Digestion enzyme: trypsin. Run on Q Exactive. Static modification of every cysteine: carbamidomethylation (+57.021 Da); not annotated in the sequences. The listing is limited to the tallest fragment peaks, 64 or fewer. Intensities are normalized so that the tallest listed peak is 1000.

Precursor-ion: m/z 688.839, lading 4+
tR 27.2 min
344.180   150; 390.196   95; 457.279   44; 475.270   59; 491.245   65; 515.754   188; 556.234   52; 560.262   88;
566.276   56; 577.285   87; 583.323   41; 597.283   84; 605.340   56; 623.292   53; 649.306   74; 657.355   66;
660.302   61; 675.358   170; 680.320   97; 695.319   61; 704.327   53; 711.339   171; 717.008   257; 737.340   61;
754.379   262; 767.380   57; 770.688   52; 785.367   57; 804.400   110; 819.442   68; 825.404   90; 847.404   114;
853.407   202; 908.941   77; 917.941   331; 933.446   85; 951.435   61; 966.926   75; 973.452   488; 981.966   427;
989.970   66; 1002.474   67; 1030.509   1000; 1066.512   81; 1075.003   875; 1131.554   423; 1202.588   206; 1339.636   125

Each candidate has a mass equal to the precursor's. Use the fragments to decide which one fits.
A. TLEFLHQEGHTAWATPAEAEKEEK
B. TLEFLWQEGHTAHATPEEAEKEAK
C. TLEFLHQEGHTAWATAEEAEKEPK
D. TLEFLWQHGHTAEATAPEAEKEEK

TLEFLWQEGHTAHATPEEAEKEAK, option B.

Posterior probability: 99%
What each peak is: 1030.509 (y9) | 1075.003 (b19(2+)) | 973.452 (y18-NH3(2+)) | 981.966 (y18(2+)) | 1131.554 (y10) | 917.941 (y17(2+)) | 717.008 (b19(3+)) | 1202.588 (y11) | 853.407 (y16(2+)) | 515.754 (y9(2+)) | 675.358 (y6) | 344.180 (b3) | 1339.636 (y12) | 804.400 (y7) | 933.446 (y8) | 908.941 (y17-H2O(2+)) | 657.355 (y6-H2O) | 491.245 (b4) | 566.276 (y10(2+)) | 457.279 (y4-H2O)